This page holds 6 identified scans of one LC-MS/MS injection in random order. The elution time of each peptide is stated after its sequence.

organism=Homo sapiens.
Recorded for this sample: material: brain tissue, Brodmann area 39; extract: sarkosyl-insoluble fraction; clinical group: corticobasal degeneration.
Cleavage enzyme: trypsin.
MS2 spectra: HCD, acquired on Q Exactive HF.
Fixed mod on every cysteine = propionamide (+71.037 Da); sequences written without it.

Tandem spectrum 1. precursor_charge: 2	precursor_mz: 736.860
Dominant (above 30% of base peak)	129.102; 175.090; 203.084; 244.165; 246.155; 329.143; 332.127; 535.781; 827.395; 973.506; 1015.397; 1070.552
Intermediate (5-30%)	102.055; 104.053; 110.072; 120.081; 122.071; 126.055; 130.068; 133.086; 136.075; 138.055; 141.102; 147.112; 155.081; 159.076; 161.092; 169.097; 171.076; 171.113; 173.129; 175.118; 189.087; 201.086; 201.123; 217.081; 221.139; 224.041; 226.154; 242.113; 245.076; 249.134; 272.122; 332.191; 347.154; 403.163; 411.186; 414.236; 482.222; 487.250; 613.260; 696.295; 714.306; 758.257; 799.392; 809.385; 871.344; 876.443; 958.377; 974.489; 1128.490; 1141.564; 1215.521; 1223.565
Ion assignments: 535.781 is y10^2, 1070.552 is y10, 332.127 is b3, 203.084 is b2, 175.090 is a2, 244.165 is y2, 973.506 is y9, 129.102 is y1-H2O, 104.053 is imm(M), 272.122 is internal-AEA, 487.250 is y9^2, 147.112 is y1, 102.055 is imm(E), 403.163 is b4, 411.186 is internal-PPSE, 226.154 is y2-H2O, 482.222 is internal-PPSEA, 613.260 is internal-PPSEAM, 876.443 is y8
Match: MAEAPPSEAMTLPK
Assignment confidence: 0.99
Other possibilities: none close
RT: 64.0 min

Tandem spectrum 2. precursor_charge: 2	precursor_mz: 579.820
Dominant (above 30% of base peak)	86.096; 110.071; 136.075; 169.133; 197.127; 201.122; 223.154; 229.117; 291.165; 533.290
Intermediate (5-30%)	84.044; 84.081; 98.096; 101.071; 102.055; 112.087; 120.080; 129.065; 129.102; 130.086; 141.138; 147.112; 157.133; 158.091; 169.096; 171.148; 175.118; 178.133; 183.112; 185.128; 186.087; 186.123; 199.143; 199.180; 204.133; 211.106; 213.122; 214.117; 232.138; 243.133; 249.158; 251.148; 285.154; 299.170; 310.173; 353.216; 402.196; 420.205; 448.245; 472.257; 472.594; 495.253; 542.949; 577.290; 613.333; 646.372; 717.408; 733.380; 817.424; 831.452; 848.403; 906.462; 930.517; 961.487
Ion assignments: 86.096 is imm(L/I), 201.122 is a2, 229.117 is b2, 291.165 is y3, 533.290 is y5, 129.102 is y1-H2O, 84.081 is imm(K-NH3), 831.452 is y8, 420.205 is y4, 646.372 is y6, 214.117 is internal-VN, 495.253 is b5-H2O, 717.408 is y7, 84.044 is imm(E-H2O), 930.517 is y9, 285.154 is internal-VNA, 147.112 is y1, 211.106 is b2-H2O, 186.123 is y2-H2O, 299.170 is internal-NAI, 102.055 is a1, 402.196 is y4-H2O, 204.133 is y2, 130.086 is y1-NH3, 158.091 is internal-NA-CO, 310.173 is b3-H2O, 186.087 is internal-NA, 185.128 is internal-AI, 243.133 is internal-IE, 171.148 is internal-VV-CO, 157.133 is internal-AI-CO, 199.143 is internal-VV
Match: EVVNAIIESGK
Assignment confidence: 0.99
Other possibilities: none close
RT: 55.2 min

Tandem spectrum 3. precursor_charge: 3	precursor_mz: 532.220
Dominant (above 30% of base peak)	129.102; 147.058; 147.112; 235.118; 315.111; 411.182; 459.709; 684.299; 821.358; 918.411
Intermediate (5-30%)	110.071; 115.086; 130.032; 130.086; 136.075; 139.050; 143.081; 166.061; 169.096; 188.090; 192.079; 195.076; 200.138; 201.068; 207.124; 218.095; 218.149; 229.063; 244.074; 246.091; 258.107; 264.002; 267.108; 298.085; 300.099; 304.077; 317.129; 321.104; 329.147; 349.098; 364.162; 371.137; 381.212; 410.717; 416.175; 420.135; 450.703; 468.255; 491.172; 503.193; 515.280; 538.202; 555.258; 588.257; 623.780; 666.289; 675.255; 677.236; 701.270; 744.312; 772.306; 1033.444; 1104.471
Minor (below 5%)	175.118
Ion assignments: 459.709 is y7^2, 411.182 is y6^2, 918.411 is y7, 684.299 is y5, 235.118 is internal-PH, 129.102 is y1-H2O, 821.358 is y6, 147.112 is y1, 147.058 is a1, 420.135 is b3, 349.098 is b2, 130.086 is y1-NH3, 321.104 is a2, 555.258 is y4, 218.149 is y2, 772.306 is internal-PHECYA, 110.071 is imm(H), 136.075 is imm(Y), 143.081 is internal-AA, 317.129 is internal-CAA, 538.202 is internal-PHEC, 491.172 is b4, 701.270 is internal-PHECY, 329.147 is internal-AAAD, 364.162 is internal-PHE, 381.212 is y3, 246.091 is internal-CA, 207.124 is internal-PH-CO, 115.086 is internal-AA-CO, 450.703 is y7-H2O^2, 1033.444 is y8, 677.236 is b6, 218.095 is internal-CA-CO, 623.780 is y11^2, 666.289 is y5-H2O, 1104.471 is y9, 267.108 is internal-HE, 258.107 is internal-AAD, 200.138 is y2-H2O, 588.257 is y10^2
Match: CCAAADPHECYAK
Assignment confidence: 0.99
Other possibilities: none close
RT: 19.8 min

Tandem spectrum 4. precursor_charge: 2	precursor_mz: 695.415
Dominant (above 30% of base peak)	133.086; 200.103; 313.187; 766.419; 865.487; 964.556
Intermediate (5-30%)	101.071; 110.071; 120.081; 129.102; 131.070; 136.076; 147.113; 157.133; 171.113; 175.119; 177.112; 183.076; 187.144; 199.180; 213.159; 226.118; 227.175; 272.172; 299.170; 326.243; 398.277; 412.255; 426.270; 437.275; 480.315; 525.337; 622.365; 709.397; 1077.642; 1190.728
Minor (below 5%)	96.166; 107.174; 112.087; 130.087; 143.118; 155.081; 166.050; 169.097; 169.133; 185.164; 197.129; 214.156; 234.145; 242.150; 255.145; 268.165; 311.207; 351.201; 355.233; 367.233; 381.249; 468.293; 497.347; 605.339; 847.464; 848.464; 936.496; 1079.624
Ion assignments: 200.103 is b2, 865.487 is y9, 766.419 is y8, 313.187 is b3, 964.556 is y10, 622.365 is y6, 1077.642 is y11, 426.270 is b4, 227.175 is internal-LL, 709.397 is y7, 183.076 is b2-NH3, 199.180 is internal-LL-CO, 272.172 is y2, 1190.728 is y12, 326.243 is internal-LLV, 175.119 is y1, 525.337 is b5, 101.071 is imm(Q), 398.277 is a4, 213.159 is internal-LV, 255.145 is y2-NH3, 497.347 is a5, 242.150 is internal-QL, 355.233 is internal-QLL, 185.164 is internal-LV-CO, 169.133 is internal-PV-CO, 351.201 is internal-PGPV, 605.339 is y6-NH3, 848.464 is y9-NH3, 214.156 is internal-QL-CO, 155.081 is internal-PG, 112.087 is imm(R-NH3), 197.129 is internal-PV, 468.293 is y4
Match: AQLLVVGSPGPVPR
Assignment confidence: 0.99
Other possibilities: none close
RT: 77.7 min

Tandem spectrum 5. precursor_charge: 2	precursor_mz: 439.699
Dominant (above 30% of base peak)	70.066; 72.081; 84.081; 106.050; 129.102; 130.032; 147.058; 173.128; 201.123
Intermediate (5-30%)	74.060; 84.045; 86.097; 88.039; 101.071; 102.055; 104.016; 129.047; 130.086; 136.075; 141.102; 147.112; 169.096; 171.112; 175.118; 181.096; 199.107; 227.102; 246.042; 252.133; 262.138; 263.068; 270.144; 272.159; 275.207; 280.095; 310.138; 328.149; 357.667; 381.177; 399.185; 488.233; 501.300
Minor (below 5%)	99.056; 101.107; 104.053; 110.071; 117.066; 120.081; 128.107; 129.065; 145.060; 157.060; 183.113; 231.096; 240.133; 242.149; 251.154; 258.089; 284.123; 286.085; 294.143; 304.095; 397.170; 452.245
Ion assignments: 173.128 is a2, 72.081 is imm(V), 106.050 is y1, 201.123 is b2, 70.066 is imm(P), 280.095 is y2, 310.138 is internal-PTE-H2O, 328.149 is internal-PTE, 74.060 is a1, 102.055 is imm(E), 399.185 is internal-APTE, 272.159 is b3, 252.133 is internal-APT-H2O, 84.045 is imm(E-H2O), 270.144 is internal-APT, 88.039 is y1-H2O, 452.245 is b5-H2O, 183.113 is b2-H2O
Match: TVAPTECS
Assignment confidence: 0.90
Other possibilities: none close
RT: 15.8 min

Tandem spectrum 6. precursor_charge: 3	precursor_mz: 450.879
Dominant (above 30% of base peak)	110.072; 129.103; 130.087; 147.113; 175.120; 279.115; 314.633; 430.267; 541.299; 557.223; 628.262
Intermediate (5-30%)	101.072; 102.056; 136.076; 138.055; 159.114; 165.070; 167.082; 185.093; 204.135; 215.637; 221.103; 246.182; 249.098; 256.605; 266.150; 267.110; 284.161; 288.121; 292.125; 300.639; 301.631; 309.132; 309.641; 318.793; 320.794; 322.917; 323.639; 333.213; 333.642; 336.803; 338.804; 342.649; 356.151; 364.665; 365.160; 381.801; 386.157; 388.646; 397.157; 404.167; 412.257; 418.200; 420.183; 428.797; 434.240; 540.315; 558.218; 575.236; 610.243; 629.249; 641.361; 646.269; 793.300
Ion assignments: 430.267 is y4, 147.113 is y1, 129.103 is y1-H2O, 130.087 is y1-NH3, 541.299 is y5-NH3, 110.072 is imm(H), 628.262 is b6-H2O, 557.223 is b5-H2O, 279.115 is b5-H2O^2, 314.633 is b6-H2O^2, 323.639 is b6^2, 101.072 is imm(Q), 267.110 is b2, 246.182 is y2, 646.269 is b6, 333.213 is y3, 266.150 is internal-PSV-H2O, 167.082 is internal-PS-H2O, 386.157 is b3-H2O, 288.121 is b5^2, 540.315 is y5-H2O, 249.098 is b2-H2O, 397.157 is b7^2, 629.249 is b6-NH3, 185.093 is internal-PS, 284.161 is internal-PSV, 309.132 is internal-HGN, 215.637 is y4^2, 412.257 is y4-H2O, 102.056 is a1, 793.300 is b7, 388.646 is b7-NH3^2, 575.236 is b5, 641.361 is y6-CH4SO, 404.167 is b3
Match: EHHGNAM[Oxidation]QPSVK
Assignment confidence: 0.99
Other possibilities: none close
RT: 8.0 min